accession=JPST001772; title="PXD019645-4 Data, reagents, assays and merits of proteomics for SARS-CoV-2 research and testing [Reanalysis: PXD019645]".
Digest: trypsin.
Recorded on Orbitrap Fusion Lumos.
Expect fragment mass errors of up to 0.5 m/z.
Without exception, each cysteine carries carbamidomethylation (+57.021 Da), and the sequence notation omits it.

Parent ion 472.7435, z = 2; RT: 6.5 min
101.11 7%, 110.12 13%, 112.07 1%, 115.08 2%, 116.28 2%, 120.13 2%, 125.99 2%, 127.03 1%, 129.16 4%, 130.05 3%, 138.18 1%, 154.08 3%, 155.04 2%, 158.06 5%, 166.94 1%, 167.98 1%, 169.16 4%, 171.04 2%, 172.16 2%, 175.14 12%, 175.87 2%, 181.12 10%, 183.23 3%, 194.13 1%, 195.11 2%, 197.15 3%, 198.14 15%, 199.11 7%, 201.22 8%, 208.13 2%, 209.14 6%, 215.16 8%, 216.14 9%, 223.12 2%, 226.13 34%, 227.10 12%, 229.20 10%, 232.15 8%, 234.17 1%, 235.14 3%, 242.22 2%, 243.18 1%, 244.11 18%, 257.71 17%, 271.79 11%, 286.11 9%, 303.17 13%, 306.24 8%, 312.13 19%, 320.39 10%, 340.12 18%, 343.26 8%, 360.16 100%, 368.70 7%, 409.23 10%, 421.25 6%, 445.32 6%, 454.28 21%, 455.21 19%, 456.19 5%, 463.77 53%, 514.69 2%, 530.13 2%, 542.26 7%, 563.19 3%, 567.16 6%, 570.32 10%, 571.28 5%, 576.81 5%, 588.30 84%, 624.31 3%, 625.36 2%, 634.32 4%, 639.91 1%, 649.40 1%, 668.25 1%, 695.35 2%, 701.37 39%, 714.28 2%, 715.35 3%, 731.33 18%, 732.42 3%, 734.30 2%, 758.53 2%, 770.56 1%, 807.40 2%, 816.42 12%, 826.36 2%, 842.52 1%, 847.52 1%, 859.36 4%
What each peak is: {"175.14": "y1", "232.15": "y2", "303.17": "y3", "360.16": "y4", "588.30": "y6", "701.37": "y7", "816.42": "y8", "244.11": "b2", "158.06": "y1-NH3", "215.16": "y2-NH3", "286.11": "y3-NH3", "343.26": "y4-NH3", "570.32": "y6-H2O", "226.13": "b2-H2O", "340.12": "b3-NH3", "454.28": "b4-H2O", "624.31": "b6-H2O", "101.11": "a1", "216.14": "a2", "463.77": "parent-H2O++"}
Possible peptides:
#1 QDIDLGAGR - 99%
Formula: C38H65N13O15
Calculated monoisotopic mass: 943.4723 Da
Error: +0.1 ppm
Intensity explained: 58%
Backbone bonds with an ion: 7 of 8